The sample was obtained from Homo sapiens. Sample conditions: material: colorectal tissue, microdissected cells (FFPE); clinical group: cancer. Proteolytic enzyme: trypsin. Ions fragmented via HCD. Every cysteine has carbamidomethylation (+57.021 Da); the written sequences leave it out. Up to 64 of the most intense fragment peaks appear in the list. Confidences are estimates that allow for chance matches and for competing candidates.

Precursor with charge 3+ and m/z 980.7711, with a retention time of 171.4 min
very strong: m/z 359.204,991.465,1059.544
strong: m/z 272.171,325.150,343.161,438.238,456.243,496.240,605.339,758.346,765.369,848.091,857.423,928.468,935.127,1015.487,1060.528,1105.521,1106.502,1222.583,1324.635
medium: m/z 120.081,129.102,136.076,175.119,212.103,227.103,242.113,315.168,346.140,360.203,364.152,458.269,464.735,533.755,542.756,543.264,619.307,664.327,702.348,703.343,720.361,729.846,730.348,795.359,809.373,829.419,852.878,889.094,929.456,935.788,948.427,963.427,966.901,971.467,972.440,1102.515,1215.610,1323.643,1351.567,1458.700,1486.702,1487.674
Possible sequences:
1. NRNSASQVASSLENMDMNPECFVSPR (99%)
Mods: only the fixed ones
Molecular formula: C118H190N38O44S3
Precursor mass error: -1.5 ppm
Matched intensity: 53%
Backbone bonds with an ion: 18 of 25
Protein match: Fermitin family homolog 1 (FERMT1, Q9BQL6)
Location: 497-522
Protein's organism: Homo sapiens
Peak identities:
m/z 120.081: imm F
m/z 175.119: y1+
m/z 212.103: internal NP
m/z 227.103: internal PE
m/z 272.171: y2+
m/z 315.168: internal SQV
m/z 359.204: y3+
m/z 458.269: y4+
m/z 464.735: b9++
m/z 496.240: y8++
m/z 542.756: b11-H2O++
m/z 543.264: b5+
m/z 605.339: y5+
m/z 664.327: b13-NH3++
m/z 729.846: b14++
m/z 730.348: b14++ iso1
m/z 758.346: b7+
m/z 765.369: y6+
m/z 795.359: b15++
m/z 852.878: b16++
m/z 857.423: b8+
m/z 928.468: b9+
m/z 963.427: y16++
m/z 966.901: b18-NH3++
m/z 991.465: y8+
m/z 1015.487: b10+
m/z 1102.515: b11+
m/z 1105.521: y9+
m/z 1215.610: b12+
m/z 1351.567: y11+
m/z 1458.700: b14+